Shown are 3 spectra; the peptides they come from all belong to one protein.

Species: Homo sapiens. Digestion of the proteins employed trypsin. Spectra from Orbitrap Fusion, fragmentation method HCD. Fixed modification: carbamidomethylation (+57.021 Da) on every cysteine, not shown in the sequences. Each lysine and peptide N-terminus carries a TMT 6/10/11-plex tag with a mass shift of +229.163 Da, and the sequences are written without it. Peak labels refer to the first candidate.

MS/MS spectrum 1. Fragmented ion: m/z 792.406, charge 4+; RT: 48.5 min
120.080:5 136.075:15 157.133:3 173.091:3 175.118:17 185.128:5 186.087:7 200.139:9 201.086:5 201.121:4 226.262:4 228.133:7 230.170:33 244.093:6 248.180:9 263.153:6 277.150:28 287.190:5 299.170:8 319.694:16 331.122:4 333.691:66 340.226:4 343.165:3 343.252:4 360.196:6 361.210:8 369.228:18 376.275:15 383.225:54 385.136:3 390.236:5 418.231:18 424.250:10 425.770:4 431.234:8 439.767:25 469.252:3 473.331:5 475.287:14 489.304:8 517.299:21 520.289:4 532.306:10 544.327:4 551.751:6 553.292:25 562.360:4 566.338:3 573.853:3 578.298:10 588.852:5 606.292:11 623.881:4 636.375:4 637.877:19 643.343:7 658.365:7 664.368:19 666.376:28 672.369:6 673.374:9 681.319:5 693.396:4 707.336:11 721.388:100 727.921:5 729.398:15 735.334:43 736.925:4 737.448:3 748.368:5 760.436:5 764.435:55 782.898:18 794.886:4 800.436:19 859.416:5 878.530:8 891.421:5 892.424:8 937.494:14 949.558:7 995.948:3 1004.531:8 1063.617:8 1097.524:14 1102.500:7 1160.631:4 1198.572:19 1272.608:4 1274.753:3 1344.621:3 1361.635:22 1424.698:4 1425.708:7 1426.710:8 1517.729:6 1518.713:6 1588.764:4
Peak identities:
ion	m/z
y1 +R	175.118
y3 +GQ	360.196
y4 +A	431.234
y6 +NL	658.365
y7 +A	729.398
y8 +A	800.436
y9 +H	937.494
y9++	469.252
y10 +C	1097.524
y11 +T	1198.572
y12 +Y	1361.635
y12++	681.319
y14 +GV	1517.729
y15 +A	1588.764
y15++	794.886
y19++	995.948
b1 +G	287.190
b2 +H	424.250
b3 +E	553.292
b3++	277.150
b4 +L	666.376
b4++	333.691
b5++ +V	383.225
b6 +L	878.530
b6++	439.767
b7 +A	949.558
b7++	475.287
b8 +N	1063.617
b8++	532.306
b9++ +I	588.852
y12-NH3	1344.621
LA-CO internal	157.133
AE-CO internal	173.091
LA internal	185.128
AN internal	186.087
NI-CO internal	200.139
AE internal	201.086
NI internal	228.133
DAG internal	244.093
LAN internal	299.170
SDAG internal	331.122
Imm-Y	136.075
intact tag	230.170
Candidate peptides:
1) GHELVLANIAESDAGVYTCHAANLAGQR: almost certain, 99%

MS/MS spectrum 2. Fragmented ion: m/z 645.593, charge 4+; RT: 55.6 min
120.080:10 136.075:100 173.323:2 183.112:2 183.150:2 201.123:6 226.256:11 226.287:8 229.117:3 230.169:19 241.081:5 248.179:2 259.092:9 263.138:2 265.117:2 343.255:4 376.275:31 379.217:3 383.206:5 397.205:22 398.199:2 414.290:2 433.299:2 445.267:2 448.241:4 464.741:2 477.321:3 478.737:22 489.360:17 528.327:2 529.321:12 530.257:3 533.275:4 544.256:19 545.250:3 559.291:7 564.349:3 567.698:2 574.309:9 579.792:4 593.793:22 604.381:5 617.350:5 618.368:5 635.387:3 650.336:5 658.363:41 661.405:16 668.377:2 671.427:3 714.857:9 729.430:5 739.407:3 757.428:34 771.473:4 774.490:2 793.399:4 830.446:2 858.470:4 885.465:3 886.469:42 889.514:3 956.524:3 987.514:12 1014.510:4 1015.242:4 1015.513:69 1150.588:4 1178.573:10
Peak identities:
ion	m/z
y1 +K	376.275
y2 +L	489.360
y3 +D	604.381
y4 +G	661.405
y5 +L	774.490
y6 +D	889.514
y6++	445.267
b3 +EAE	559.291
b5 +PH	793.399
b5++	397.205
b6++ +Y	478.737
b7++ +M	544.256
b8++ +V	593.793
b9++ +L	650.336
b10++ +E	714.857
y13-NH3++	885.465
DL-CO internal	201.123
DL internal	229.117
YV internal	263.138
Imm-Y	136.075
intact tag	230.169
Candidate peptides:
1) EAEPHYMVLEYVDLGDLK: almost certain, 99%

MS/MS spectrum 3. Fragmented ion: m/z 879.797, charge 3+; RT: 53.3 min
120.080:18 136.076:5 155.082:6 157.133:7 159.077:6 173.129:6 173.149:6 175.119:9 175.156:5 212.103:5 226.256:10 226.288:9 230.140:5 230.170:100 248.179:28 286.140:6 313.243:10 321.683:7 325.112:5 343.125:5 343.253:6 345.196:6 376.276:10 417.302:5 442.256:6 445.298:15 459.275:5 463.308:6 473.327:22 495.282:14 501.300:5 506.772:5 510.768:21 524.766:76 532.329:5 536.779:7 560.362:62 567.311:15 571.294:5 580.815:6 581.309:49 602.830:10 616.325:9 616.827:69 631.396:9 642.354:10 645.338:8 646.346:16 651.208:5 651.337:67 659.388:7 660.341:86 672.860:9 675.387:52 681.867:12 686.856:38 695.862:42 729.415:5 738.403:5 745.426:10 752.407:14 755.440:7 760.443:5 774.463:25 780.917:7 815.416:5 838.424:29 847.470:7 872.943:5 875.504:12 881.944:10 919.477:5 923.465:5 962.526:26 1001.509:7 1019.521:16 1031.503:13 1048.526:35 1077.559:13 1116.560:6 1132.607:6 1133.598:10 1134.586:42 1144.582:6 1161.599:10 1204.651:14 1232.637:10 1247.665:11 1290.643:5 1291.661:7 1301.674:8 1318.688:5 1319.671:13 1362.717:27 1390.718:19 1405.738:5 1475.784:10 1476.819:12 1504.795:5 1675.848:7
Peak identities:
ion	m/z
y2 +KP	473.327
y3 +S	560.362
y4 +D	675.387
y5 +V	774.463
y6 +T	875.504
y7 +S	962.526
y8 +D	1077.559
y9 +G	1134.586
y10 +L	1247.665
y11 +A	1318.688
y12 +S	1405.738
b1 +D	345.196
b2 +R	501.300
b6	919.477
b7 +E	1048.526
b7++	524.766
b8 +I	1161.599
b8++	581.309
b9 +A	1232.637
b9++	616.827
b10 +S	1319.671
b10++	660.341
b11 +A	1390.718
b11++	695.862
b12++ +L	752.407
b13++ +G	780.917
b14 +D	1675.848
b14++	838.424
b15++ +S	881.944
y9-H2O	1116.560
b5-NH3	815.416
b7-NH3	1031.503
b8-NH3	1144.582
b10-H2O	1301.674
b10-H2O++	651.337
b11-H2O++	686.856
b15-H2O++	872.943
b16-H2O++	923.465
a9	1204.651
a11	1362.717
AS internal	159.077
LGD internal	286.140
SK-CO internal	417.302
SK internal	445.298
VDSK internal	659.388
Imm-F	120.080
intact tag	230.170
Candidate peptides:
1) DRPSFSEIASALGDSTVDSKP: almost certain, 99%

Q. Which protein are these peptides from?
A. Inactive tyrosine-protein kinase 7 (PTK7, Q13308).

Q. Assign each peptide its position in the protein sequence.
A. GHELVLANIAESDAGVYTCHAANLAGQR (373-400), EAEPHYMVLEYVDLGDLK (867-884), DRPSFSEIASALGDSTVDSKP (1050-1070).

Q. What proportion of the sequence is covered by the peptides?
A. A total of 67 of 1070 residues (6%).